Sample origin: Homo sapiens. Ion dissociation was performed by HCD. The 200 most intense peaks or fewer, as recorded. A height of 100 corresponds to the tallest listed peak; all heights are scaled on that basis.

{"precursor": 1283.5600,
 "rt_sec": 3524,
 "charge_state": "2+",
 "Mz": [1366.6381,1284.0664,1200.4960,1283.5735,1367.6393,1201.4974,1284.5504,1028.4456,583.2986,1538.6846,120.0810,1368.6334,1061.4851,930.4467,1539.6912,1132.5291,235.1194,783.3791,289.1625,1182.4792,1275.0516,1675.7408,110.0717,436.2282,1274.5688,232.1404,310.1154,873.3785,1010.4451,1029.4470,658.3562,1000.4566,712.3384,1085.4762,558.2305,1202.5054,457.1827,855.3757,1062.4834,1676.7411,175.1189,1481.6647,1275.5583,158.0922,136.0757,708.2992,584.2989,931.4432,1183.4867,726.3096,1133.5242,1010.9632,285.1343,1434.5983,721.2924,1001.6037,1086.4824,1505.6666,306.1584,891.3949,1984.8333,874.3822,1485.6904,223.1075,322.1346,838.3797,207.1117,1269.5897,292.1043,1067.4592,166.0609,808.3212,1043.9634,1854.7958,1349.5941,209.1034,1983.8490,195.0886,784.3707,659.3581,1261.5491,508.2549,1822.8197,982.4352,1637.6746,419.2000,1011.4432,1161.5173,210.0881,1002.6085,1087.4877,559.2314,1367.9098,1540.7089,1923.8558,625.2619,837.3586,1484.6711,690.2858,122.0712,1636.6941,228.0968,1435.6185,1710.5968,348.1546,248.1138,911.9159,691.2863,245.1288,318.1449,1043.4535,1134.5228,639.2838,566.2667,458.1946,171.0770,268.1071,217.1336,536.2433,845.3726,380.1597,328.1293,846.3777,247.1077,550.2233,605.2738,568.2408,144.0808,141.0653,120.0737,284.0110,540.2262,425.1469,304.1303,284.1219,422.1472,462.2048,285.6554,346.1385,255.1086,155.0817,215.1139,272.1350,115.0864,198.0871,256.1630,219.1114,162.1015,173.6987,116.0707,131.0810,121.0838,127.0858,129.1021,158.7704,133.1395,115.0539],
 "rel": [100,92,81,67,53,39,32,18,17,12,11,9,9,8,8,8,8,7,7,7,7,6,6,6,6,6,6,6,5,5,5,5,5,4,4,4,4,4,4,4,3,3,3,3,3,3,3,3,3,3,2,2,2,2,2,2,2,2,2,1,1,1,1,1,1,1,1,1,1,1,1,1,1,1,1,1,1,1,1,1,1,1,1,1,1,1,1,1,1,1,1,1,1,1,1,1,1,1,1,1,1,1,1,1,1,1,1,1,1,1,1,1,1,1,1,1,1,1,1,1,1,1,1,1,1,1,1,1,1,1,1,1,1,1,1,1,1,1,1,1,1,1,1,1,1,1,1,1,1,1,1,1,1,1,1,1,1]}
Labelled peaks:
- 110.07: imm H
- 120.08: imm F
- 121.08: imm F isotope
- 131.08: a2
- 136.08: imm Y
- 141.07: b2-H2O
- 158.09: y1-NH3
- 175.12: y1
- 195.09: HG internal
- 209.10: HA internal
- 215.11: y2-NH3
- 219.11: FA internal
- 228.10: b3-H2O
- 232.14: y2
- 235.12: PH internal
- 272.14: y3-NH3
- 285.13: FH internal
- 289.16: y3
- 306.16: PHA internal
- 310.12: HGD internal
- 348.15: FAE internal
- 419.20: y4-NH3
- 436.23: y4
- 457.18: FHGD internal
- 462.20: b5-H2O
- 566.27: y5-NH3
- 583.30: y5
- 584.30: y5 isotope
- 625.26: b6-H2O
- 712.34: y6
- 726.31: b7-H2O
- 783.38: y7
- 838.38: y15++
- 873.38: b8-H2O
- 874.38: b8-H2O isotope
- 891.39: b8
- 911.92: y16++
- 930.45: y8
- 931.44: y8 isotope
- 1000.46: a9
- 1010.45: b9-H2O
- 1011.44: b9-H2O isotope
- 1028.45: b9
- 1029.45: b9 isotope
- 1043.96: y18++
- 1061.49: y9
- 1062.48: y9 isotope
- 1067.46: b10-H2O
- 1085.48: b10
- 1086.48: b10 isotope
- 1087.49: b10 2nd isotope
- 1132.53: y10
- 1133.52: y10 isotope
- 1134.52: y10 2nd isotope
- 1182.48: b11-H2O
- 1183.49: b11-H2O isotope
- 1200.50: b11
- 1201.50: b11 isotope
- 1202.51: b11 2nd isotope
- 1269.59: y11
- 1274.57: prec-H2O++
- 1275.05: prec-NH3++
- 1275.56: prec-NH3++ isotope
- 1283.57: prec++
- 1284.07: prec++ isotope
- 1349.59: y12-NH3
- 1366.64: y12
- 1367.64: y12 isotope
- 1368.63: y12 2nd isotope
- 1434.60: b13
- 1481.66: y13
- 1505.67: b14
- 1538.68: y14
- 1539.69: y14 isotope
- 1636.69: b15
- 1675.74: y15
- 1676.74: y15 isotope
- 1822.82: y16
- 1854.80: b17
- 1923.86: y17
- 1983.85: b18
Match: GTSFSYTFHGDPHAMFAEFFGGR [99%]
Theoretical neutral mass: 2565.1172 Da
Error: -4.6 ppm
Explained intensity: 87%
Cleavages seen: 18 of 22
Species: Homo sapiens